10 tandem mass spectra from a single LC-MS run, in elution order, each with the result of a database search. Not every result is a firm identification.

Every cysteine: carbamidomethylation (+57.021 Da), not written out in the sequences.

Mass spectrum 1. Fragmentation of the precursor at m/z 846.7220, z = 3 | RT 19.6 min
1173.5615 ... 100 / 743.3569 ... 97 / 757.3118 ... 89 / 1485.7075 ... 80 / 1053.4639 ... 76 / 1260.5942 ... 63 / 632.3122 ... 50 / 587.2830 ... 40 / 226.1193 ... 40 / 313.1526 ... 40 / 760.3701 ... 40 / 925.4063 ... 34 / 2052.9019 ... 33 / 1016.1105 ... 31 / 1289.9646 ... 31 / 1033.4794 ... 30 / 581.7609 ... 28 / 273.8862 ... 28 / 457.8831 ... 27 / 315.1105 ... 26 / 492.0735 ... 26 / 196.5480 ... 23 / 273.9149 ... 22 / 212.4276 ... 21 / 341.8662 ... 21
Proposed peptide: ETSHTSNPAQPQSPTQSQSQNQR (90%)
Peak identities:
mz,ion
226.1193,QP internal
313.1526,PQS internal
587.2830,y10++
632.3122,y5
743.3569,y13++
757.3118,b7
760.3701,y6
925.4063,b9
1033.4794,y19-H2O++
1053.4639,b10
1173.5615,y10
1260.5942,y11
1485.7075,y13

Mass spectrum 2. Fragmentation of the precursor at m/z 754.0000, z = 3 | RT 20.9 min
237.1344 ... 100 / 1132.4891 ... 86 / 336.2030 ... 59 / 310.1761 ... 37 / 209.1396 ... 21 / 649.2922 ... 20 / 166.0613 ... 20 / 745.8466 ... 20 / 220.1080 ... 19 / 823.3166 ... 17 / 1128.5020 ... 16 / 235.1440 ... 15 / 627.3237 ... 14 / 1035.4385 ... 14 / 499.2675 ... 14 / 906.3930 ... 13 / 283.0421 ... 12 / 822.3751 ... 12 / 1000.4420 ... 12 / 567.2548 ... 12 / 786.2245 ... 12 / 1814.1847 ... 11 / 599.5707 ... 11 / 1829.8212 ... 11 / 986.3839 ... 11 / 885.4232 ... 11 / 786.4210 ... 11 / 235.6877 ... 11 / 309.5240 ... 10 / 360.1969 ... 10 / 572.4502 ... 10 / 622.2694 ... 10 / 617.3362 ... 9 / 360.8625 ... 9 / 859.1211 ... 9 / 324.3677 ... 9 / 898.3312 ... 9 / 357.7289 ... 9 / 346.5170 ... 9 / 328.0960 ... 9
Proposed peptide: VHVYQNGSDQPEEQHSDYK (99%)
Peak identities:
mz,ion
209.1396,a2
237.1344,b2
310.1761,y2
336.2030,b3
499.2675,b4
622.2694,y10-NH3++
627.3237,b5
649.2922,y5
885.4232,b8
906.3930,y7
1000.4420,b9
1035.4385,y8
1128.5020,b10
1132.4891,y9

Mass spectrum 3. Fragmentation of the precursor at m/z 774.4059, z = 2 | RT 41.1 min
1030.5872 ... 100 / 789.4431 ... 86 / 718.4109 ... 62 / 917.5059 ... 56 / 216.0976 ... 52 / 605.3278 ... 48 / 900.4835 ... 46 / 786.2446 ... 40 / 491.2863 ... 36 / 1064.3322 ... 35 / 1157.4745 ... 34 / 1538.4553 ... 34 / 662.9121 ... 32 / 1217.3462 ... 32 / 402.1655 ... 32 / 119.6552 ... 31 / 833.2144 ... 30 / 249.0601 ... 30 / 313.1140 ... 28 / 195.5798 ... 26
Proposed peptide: SSQSQLQAINTAATK (90%)
Peak identities:
mz,ion
216.0976,SQ internal
491.2863,y5
605.3278,y6
718.4109,y7
789.4431,y8
900.4835,y9-NH3
917.5059,y9
1030.5872,y10

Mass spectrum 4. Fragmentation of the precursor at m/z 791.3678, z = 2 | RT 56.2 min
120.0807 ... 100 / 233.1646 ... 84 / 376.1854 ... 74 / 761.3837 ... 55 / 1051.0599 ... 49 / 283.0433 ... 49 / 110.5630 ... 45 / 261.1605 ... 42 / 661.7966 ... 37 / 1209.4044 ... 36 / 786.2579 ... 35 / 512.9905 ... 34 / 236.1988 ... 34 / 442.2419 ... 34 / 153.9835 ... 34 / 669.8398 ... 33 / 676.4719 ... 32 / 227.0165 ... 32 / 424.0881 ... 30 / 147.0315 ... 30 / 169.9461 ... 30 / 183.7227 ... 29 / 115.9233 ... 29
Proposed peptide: FLDAGGEMPKEEMK (60%); alternatively none of these (40%)
Peak identities:
mz,ion
120.0807,imm(F)
233.1646,a2
261.1605,b2
376.1854,b3
761.3837,y6

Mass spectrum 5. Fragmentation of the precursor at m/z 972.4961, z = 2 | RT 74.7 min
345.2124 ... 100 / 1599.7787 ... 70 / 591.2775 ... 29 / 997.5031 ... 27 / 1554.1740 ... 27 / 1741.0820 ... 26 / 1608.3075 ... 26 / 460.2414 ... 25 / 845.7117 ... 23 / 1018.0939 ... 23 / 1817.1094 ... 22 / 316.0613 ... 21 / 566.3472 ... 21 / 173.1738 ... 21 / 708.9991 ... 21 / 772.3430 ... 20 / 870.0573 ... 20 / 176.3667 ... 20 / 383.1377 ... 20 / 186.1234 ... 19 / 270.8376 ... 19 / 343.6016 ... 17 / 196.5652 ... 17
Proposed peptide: IRDALQGNEVGSIMDPTK (60%); alternatively none of these (40%)
Peak identities:
mz,ion
345.2124,y3
460.2414,y4
591.2775,y5
997.5031,b9
1599.7787,b15

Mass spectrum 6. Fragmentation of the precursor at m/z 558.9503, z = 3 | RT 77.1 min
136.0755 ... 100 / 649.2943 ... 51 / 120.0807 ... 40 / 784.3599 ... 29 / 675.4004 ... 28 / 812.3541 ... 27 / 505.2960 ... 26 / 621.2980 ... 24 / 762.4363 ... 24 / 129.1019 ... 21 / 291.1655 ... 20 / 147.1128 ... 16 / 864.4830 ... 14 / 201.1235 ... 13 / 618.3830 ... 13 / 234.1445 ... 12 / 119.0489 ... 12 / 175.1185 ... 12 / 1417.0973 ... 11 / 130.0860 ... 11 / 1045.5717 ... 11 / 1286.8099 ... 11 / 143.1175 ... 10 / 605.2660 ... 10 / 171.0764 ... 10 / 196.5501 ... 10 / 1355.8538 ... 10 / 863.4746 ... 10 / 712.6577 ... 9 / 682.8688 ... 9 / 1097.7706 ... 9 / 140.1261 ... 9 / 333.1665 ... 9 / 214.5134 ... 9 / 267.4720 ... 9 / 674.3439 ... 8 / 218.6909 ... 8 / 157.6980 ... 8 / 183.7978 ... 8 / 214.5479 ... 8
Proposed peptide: DRETFYTSGLTLGSK (99%)
Peak identities:
mz,ion
120.0807,imm(F)
129.1019,y1-H2O
130.0860,y1-NH3
136.0755,imm(Y)
147.1128,y1
234.1445,y2
291.1655,y3
505.2960,y5
618.3830,y6
621.2980,a5
649.2943,b5
675.4004,y7
762.4363,y8
784.3599,a6
812.3541,b6
863.4746,y9

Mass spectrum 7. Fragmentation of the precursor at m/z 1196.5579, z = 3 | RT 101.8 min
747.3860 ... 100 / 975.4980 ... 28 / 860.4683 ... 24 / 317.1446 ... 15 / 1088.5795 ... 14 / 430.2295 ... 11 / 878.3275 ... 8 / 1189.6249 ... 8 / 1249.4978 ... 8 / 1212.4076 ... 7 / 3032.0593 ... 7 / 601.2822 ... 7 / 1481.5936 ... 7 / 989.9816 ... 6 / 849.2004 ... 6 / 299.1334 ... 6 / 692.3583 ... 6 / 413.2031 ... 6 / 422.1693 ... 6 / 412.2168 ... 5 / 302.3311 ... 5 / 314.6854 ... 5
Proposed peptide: TSQLPAEECQYSSPVTDTTSTDTIDIPSSTEVK (90%)
Peak identities:
mz,ion
299.1334,b3-H2O
317.1446,b3
412.2168,b4-H2O
413.2031,b4-NH3
430.2295,b4
601.2822,PSSTEV internal
747.3860,y7
860.4683,y8
975.4980,y9
1088.5795,y10
1189.6249,y11

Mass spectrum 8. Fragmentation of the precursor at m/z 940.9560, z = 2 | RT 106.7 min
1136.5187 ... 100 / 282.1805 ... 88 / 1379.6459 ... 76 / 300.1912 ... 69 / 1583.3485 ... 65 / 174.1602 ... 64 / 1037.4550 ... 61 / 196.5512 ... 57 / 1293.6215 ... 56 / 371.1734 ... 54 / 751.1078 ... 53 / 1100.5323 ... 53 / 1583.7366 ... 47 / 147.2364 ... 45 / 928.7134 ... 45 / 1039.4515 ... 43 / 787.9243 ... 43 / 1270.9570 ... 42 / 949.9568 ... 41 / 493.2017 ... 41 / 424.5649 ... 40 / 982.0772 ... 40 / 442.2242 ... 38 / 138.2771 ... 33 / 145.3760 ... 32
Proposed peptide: LSVMASGVVSTIQDHYSS (90%)
Peak identities:
mz,ion
282.1805,b3-H2O
300.1912,b3
493.2017,y4
1037.4550,y9
1136.5187,y10
1379.6459,y13

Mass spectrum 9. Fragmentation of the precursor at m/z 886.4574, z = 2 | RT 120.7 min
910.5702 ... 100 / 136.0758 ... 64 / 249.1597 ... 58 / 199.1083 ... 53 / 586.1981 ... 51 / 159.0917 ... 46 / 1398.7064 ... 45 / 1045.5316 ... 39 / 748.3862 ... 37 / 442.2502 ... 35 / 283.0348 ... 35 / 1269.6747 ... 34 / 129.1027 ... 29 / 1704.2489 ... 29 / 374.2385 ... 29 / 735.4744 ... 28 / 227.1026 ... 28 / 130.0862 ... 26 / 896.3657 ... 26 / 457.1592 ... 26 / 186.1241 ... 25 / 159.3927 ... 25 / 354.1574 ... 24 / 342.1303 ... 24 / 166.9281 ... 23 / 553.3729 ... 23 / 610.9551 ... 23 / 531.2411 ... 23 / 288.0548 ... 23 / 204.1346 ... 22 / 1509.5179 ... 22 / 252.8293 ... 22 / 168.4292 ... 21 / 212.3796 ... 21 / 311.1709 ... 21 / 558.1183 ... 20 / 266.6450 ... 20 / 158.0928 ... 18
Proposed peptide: LYPEDDEPVNILNIK (90%)
Peak identities:
mz,ion
129.1027,y1-H2O
130.0862,y1-NH3
136.0758,imm(Y)
249.1597,a2
311.1709,PVN internal
342.1303,PED internal
374.2385,y3
457.1592,PEDD internal
586.1981,PEDDE internal
748.3862,y13++
910.5702,y8
1269.6747,y11
1398.7064,b12

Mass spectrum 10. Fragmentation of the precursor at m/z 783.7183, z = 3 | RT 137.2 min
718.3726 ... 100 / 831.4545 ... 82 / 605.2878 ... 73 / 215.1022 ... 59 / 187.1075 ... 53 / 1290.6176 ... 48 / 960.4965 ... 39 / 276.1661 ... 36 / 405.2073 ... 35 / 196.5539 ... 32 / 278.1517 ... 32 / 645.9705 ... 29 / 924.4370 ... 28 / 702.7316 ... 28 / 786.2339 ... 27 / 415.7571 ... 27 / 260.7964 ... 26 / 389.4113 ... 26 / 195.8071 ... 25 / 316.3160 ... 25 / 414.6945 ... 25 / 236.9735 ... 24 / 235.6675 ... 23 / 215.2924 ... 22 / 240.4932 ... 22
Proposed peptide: DVSSLTSQLQDSQELLAEETR (90%)
Peak identities:
mz,ion
187.1075,a2
215.1022,b2
276.1661,y2
405.2073,y3
605.2878,y5
718.3726,y6
831.4545,y7
960.4965,y8
1290.6176,y11

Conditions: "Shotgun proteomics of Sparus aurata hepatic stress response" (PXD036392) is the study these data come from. Sample from Sparus aurata. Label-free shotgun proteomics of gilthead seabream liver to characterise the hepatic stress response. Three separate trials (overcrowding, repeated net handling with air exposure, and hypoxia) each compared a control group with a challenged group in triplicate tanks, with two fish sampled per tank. The sample: material: liver; trial: overcrowding; time: 54 days. Protease used: trypsin. Spectrometer: Q Exactive.